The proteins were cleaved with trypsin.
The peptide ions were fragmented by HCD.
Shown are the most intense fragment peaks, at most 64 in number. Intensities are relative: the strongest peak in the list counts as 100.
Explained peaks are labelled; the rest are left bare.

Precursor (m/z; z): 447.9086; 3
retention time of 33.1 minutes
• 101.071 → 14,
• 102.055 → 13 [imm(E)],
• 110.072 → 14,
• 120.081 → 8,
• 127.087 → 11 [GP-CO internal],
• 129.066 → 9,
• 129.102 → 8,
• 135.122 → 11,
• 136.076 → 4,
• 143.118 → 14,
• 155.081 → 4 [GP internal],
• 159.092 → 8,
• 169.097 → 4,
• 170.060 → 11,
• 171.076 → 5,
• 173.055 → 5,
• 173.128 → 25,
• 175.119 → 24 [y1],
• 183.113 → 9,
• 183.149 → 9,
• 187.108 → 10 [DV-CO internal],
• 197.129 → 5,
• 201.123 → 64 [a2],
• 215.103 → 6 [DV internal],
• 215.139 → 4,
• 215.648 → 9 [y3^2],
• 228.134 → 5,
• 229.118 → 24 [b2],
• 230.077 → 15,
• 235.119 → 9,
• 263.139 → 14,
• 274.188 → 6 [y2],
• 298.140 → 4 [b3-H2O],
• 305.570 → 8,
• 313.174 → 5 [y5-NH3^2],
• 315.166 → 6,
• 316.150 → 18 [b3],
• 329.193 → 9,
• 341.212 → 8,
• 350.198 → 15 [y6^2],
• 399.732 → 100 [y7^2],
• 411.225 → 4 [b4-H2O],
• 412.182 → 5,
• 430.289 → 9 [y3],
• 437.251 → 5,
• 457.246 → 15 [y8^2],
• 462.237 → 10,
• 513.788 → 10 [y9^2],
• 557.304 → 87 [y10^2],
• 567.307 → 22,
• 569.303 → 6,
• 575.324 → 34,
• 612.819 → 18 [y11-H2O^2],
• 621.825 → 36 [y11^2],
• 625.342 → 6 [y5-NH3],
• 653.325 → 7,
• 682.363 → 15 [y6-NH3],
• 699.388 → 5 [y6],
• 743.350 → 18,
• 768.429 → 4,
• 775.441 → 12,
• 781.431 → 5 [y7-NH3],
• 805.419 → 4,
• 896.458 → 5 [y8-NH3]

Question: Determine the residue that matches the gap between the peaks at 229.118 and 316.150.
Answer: Observed 87.032, residue mass 87.032, matched to serine (S).

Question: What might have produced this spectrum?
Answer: VESLDVGPDRVR
ID confidence: very strong, 99%

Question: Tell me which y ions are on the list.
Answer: y1, y2, y3, y6, y7, y8, y9, y10 and y11.

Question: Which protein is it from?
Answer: Collagen alpha-3(VI) chain (Col6a3, E9PWQ3), residues 1052 to 1063.